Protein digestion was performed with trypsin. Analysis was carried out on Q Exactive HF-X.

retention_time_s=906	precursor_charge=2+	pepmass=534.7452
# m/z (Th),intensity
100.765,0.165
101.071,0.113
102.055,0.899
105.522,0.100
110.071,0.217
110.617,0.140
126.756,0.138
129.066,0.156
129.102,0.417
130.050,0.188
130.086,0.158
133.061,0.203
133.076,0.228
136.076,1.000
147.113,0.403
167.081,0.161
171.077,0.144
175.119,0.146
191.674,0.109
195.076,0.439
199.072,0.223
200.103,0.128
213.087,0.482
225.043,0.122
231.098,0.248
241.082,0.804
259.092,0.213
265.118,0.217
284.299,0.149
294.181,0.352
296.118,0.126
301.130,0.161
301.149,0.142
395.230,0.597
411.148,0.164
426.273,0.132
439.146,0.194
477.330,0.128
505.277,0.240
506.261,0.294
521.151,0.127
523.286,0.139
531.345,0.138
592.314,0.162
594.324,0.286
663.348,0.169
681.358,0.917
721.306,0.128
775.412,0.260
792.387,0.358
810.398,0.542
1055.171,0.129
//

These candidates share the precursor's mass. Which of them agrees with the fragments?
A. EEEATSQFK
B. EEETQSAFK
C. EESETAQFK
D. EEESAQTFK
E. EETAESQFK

Answer: D
Tally of matched b and y ions: 5 for A, 5 for B, 5 for C, 8 for D and 4 for E.

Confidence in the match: very high
Assigned peaks: 681.358 y6+; 102.055 a1+; 241.082 b2-H2O+; 395.230 y3+; 810.398 y7+; 129.102 y1-H2O+; 147.113 y1+; 792.387 y7-H2O+; 294.181 y2+; 506.261 y4-NH3+; 594.324 y5+; 231.098 a2+; 505.277 y4-H2O+; 259.092 b2+; 663.348 y6-H2O+; 130.086 y1-NH3+; 301.149 int. AQT; 523.286 y4+; 200.103 int. AQ; 101.071 Imm-Q